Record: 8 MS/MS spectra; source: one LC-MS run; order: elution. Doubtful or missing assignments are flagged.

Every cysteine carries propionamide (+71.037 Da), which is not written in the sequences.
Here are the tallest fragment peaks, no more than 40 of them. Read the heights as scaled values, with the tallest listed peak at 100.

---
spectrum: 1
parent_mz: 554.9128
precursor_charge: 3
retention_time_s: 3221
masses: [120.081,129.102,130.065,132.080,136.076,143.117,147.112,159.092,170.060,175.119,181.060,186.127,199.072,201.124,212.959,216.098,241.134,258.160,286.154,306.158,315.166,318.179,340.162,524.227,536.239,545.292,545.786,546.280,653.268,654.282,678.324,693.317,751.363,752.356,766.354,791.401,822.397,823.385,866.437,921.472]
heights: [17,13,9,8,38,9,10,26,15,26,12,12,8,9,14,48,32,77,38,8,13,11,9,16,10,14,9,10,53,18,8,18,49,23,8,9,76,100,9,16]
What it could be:
  SQVTNYM(ox)GIEW(diox)MR (0.80)
  SQVTNYM(ox)GIEWM(diox)R (0.05)
Ion assignments (first sequence): {"823.385": "y6+", "653.268": "y4+", "216.098": "b2+", "136.076": "imm Y", "175.119": "y1+", "159.092": "imm W", "693.317": "b6+", "524.227": "y3+", "315.166": "b3+", "306.158": "y2+", "199.072": "b2-NH3+", "766.354": "y5+"}

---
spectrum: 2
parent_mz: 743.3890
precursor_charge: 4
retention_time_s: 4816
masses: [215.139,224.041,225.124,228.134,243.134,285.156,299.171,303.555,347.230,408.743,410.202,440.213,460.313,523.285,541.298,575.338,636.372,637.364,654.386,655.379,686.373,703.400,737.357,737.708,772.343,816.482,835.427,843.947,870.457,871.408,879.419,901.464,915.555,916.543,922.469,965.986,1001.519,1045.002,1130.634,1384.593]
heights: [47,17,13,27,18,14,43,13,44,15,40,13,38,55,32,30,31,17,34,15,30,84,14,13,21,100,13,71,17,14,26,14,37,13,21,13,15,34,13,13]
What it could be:
  EIGQLIVQSAEDPEKSDSQVIQDISLK via the M+1 peak (0.99)
Modified residues: none; From protein: DENN domain containing 10 (DENND10, A0ABI0NIS7); Residues the ladder does not order: E1-I2, G3-L5, V7-Q8, P13-D17, S18-Q19, S25-K27
Ion assignments: {"816.482": "y7+", "703.400": "y6+", "843.947": "y15++", "523.285": "b5-H2O+", "215.139": "a2+", "347.230": "y3+", "299.171": "int IGQ", "410.202": "b4-H2O+", "460.313": "y4+", "915.555": "y8+", "1045.002": "y19++", "654.386": "b6+", "541.298": "b5+", "636.372": "b6-H2O+", "575.338": "y5+", "686.373": "y6-NH3+", "228.134": "int VQ", "243.134": "b2+", "637.364": "b6-NH3+", "1001.519": "y18++", "408.743": "y7++", "901.464": "y16++", "965.986": "y17++", "225.124": "b2-H2O+", "1130.634": "y10+", "835.427": "y15-NH3++"}

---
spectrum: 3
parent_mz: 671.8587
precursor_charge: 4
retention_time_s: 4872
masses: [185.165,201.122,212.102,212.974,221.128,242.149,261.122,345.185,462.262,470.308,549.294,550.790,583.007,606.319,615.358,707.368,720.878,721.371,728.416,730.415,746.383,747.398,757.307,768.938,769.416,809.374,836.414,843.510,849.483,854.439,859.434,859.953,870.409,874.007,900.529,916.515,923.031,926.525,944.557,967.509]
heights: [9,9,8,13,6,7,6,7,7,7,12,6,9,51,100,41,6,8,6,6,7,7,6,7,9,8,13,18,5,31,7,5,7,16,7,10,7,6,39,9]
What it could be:
  VTLRPYLTPNNN(deam)GLYIFTGSSTVR (0.55)
  VTLRPYLTPNNNGLYIFTGSSTVR via the M+1 peak (0.20)
  VTLRPYLTPNN(deam)NGLYIFTGSSTVR (0.10)
  VTLRPYLTPN(deam)NNGLYIFTGSSTVR (0.10)
From protein: Aminopeptidase N (ANPEP, P79098)
Ion assignments (first sequence): {"606.319": "y6+", "707.368": "y7+", "944.557": "b8+", "854.439": "y8+", "843.510": "b7+", "836.414": "y8-H2O+", "549.294": "y5+", "967.509": "y9+", "201.122": "b2+", "769.416": "b14-NH3++", "721.371": "b13++", "212.102": "int PN", "470.308": "b4+", "462.262": "y4+", "345.185": "y7-H2O++", "859.434": "b15++", "261.122": "int PY", "926.525": "b8-H2O+", "730.415": "b6+"}

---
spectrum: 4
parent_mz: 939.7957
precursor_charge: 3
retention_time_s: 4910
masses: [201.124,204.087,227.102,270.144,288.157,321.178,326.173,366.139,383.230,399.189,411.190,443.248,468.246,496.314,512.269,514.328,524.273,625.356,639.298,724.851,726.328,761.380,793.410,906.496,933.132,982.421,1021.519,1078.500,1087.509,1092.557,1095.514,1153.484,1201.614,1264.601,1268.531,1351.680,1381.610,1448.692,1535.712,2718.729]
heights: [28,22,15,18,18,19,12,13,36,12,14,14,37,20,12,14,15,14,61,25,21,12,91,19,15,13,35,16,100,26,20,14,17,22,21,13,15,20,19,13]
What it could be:
  SISLLEPPSELDSPSGDADLPEVFSSK via the M+1 peak (0.99)
Modified residues: none; From protein: protein-serine/threonine phosphatase (SSH3, A0AAA9TQ78); Residues the ladder does not order: S1-I2, P7-D12, P14-S15, G16-D17, P21-V23, S25-K27
Ion assignments: {"1087.509": "y21++", "793.410": "y7+", "639.298": "int PPSELD", "468.246": "y4+", "383.230": "b4-H2O+", "1021.519": "y9+", "201.124": "b2+", "1092.557": "y10+", "724.851": "y14++", "1264.601": "y12+", "496.314": "b5-H2O+", "1448.692": "y14+", "1535.712": "y15+", "321.178": "y3+", "906.496": "y8+", "288.157": "b3+", "270.144": "b3-H2O+", "1078.500": "y21-H2O++", "227.102": "int EP", "524.273": "int PPSEL", "443.248": "int SLLE", "411.190": "int EPPS", "514.328": "b5+", "625.356": "b6-H2O+", "326.173": "int DLP"}

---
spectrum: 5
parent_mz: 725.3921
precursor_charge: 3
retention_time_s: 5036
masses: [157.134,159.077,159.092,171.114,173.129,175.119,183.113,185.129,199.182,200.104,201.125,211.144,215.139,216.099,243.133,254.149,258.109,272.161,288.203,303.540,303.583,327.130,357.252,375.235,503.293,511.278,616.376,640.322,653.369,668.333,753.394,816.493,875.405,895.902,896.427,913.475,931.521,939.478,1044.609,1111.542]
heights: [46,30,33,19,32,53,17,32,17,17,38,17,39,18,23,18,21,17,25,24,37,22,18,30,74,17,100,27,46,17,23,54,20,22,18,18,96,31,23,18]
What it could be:
  AIAQSQSVQESLDSLLQSIR via the M+1 peak (0.90)
Modified residues: none; From protein: Microtubule actin crosslinking factor 1 (MACF1, A0AAA9T0L5); Residues the ladder does not order: A1-I2, A3-Q9, E10-S11, S14-L15
Ion assignments: {"616.376": "y5+", "931.521": "y8+", "503.293": "y4+", "816.493": "y7+", "175.119": "y1+", "157.134": "a2+", "201.125": "int SL", "185.129": "b2+", "173.129": "int SL-CO", "375.235": "y3+", "288.203": "y2+", "1044.609": "y9+", "258.109": "int QE", "913.475": "b9+", "1111.542": "b11-H2O+", "216.099": "int QS", "668.333": "b7-H2O+", "200.104": "int AQ", "183.113": "int SL-H2O"}

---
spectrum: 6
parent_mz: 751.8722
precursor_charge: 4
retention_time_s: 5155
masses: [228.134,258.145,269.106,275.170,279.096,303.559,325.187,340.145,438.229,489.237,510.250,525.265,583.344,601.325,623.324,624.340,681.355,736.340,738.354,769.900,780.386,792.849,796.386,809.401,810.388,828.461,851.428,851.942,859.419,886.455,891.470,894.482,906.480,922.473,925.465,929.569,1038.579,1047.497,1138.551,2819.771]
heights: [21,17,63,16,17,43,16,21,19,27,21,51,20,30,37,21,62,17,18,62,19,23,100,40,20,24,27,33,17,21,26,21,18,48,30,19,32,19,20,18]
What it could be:
  MHAGLIDAIKPYLDYYDNLDGVSYQK via the M+2 peak (0.99)
Modified residues: none; From protein: Torsin-1A (TOR1A, A0A3Q1MQM0); Residues the ladder does not order: M1-H2, G4-L5, K10-D14, D17-N18, Q25-K26
Ion assignments: {"796.386": "y7+", "269.106": "b2+", "769.900": "b14++", "681.355": "y6+", "525.265": "y4+", "922.473": "b9+", "809.401": "b8+", "623.324": "b6+", "851.428": "b15++", "891.470": "y8-H2O+", "510.250": "b5+", "624.340": "y5+", "340.145": "b3+", "894.482": "a9+", "228.134": "int NL", "1138.551": "y10+", "438.229": "y3+", "1047.497": "b18++", "738.354": "b7+", "258.145": "y2-NH3+", "279.096": "int DY", "275.170": "y2+"}

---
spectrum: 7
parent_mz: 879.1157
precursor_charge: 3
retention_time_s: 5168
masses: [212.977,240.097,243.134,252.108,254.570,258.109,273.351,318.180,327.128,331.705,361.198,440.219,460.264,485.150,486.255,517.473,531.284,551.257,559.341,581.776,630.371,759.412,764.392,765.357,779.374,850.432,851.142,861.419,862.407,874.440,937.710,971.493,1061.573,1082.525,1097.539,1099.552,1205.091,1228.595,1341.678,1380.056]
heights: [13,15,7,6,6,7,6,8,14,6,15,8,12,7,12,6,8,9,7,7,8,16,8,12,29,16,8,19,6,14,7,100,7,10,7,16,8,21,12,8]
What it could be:
  EQSISLMSVGFLLEQPDEAVVWR via the M+2 peak (0.99)
Modified residues: none; From protein: Cytosolic Fe-S cluster assembly factor NUBP2 (NUBP2, Q3MHY6); Residues the ladder does not order: E1-Q2, S3-L12, A19-V20, W22-R23
Ion assignments: {"971.493": "y8+", "1228.595": "y10+", "759.412": "y6+", "1099.552": "y9+", "361.198": "y2+", "240.097": "b2-H2O+", "327.128": "b3-H2O+", "874.440": "y7+", "460.264": "y3+", "486.255": "y8++", "1341.678": "y11+", "1082.525": "y9-NH3+", "318.180": "int GFL", "630.371": "y5+", "243.134": "int LE", "258.109": "b2+"}

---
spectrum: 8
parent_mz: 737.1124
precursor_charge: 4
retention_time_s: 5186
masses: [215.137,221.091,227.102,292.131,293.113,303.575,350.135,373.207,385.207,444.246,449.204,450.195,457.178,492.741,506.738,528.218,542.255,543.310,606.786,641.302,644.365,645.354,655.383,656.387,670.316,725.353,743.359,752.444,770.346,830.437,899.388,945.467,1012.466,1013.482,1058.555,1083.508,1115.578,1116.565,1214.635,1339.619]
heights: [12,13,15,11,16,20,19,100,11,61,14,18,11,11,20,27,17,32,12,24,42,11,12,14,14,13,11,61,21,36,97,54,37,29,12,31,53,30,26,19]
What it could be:
  DGHFALEELAQAGYEVVGLDWTVAPEK via the M+1 peak (0.99)
Modified residues: none; From protein: Uroporphyrinogen decarboxylase (UROD, A0AAA9RWR1); Residues the ladder does not order: D1-F4, Q11-G13, Y14-V16, P25-K27
Ion assignments: {"373.207": "y3+", "899.388": "b8+", "444.246": "y4+", "945.467": "y8+", "1115.578": "y10+", "644.365": "y6+", "1012.466": "b9+", "830.437": "y7+", "543.310": "y5+", "1083.508": "b10+", "528.218": "b5+", "1214.635": "y11+", "641.302": "b6+", "770.346": "b7+", "506.738": "b9++", "350.135": "int GYE", "1339.619": "b13+", "450.195": "b8++", "542.255": "b10++", "293.113": "int YE", "227.102": "int PE", "670.316": "b13++", "449.204": "int GYEV", "221.091": "int GY", "1058.555": "y9+", "457.178": "b4+", "385.207": "int EVVG", "292.131": "int AGY"}

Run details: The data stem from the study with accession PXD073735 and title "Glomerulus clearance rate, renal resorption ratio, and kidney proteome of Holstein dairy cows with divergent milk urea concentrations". Species: Bos taurus. Protease for the digest: trypsin. These spectra were measured on Q Exactive HF.